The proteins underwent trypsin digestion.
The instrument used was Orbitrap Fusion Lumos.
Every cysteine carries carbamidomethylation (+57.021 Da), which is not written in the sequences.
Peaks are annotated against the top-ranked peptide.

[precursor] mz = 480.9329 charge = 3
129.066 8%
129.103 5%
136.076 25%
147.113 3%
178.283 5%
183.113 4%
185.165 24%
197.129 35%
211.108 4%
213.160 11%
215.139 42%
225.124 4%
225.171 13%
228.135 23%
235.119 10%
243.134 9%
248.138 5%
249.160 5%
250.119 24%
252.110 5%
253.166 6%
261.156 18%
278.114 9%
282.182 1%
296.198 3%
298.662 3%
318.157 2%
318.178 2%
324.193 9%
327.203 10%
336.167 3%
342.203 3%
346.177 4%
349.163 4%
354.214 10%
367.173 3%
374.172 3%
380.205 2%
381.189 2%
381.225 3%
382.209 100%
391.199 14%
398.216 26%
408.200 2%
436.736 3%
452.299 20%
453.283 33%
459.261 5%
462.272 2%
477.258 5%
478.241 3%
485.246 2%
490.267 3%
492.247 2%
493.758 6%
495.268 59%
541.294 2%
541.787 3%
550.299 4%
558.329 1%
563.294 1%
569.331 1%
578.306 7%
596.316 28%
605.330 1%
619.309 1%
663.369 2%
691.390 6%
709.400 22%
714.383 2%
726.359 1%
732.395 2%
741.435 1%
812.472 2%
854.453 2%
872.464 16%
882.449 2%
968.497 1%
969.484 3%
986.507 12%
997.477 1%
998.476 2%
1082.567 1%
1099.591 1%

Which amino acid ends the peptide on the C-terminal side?
Lysine, i.e. K.

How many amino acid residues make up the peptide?
12 residues long.

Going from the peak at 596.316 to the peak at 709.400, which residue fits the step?
The two peaks differ by 113.084; this matches leucine or isoleucine (L/I), residue mass 113.084.

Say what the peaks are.
147.113,y1+ +K
261.156,y2+ +N
398.216,y3+ +H
495.268,y4+ +P
248.138,y4++
596.316,y5+ +T
298.662,y5++
709.400,y6+ +L
872.464,y7+ +Y
436.736,y7++
986.507,y8+ +N
493.758,y8++
1099.591,y9+ +L
550.299,y9++
243.134,b2+ +EI
342.203,b3+ +V
569.331,b5+ +LN
732.395,b6+ +Y
129.103,y1-H2O+
380.205,y3-H2O+
381.189,y3-NH3+
477.258,y4-H2O+
478.241,y4-NH3+
578.306,y5-H2O+
691.390,y6-H2O+
854.453,y7-H2O+
968.497,y8-H2O+
969.484,y8-NH3+
485.246,y8-NH3++
1082.567,y9-NH3+
541.294,y9-H2O++
541.787,y9-NH3++
225.124,b2-H2O+
324.193,b3-H2O+
714.383,b6-H2O+
215.139,a2+
185.165,int IV-CO
213.160,int IV
228.135,int LN
235.119,int PH
250.119,int NY-CO
252.110,int HN
278.114,int NY
318.157,int TPH-H2O
327.203,int VLN
336.167,int TPH
349.163,int PHN
391.199,int LNY
490.267,int VLNY
492.247,int NYLT
136.076,Y immonium

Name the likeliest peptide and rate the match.
EIVLNYLTPHNK 99%

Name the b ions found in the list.
b2, b3, b5 and b6.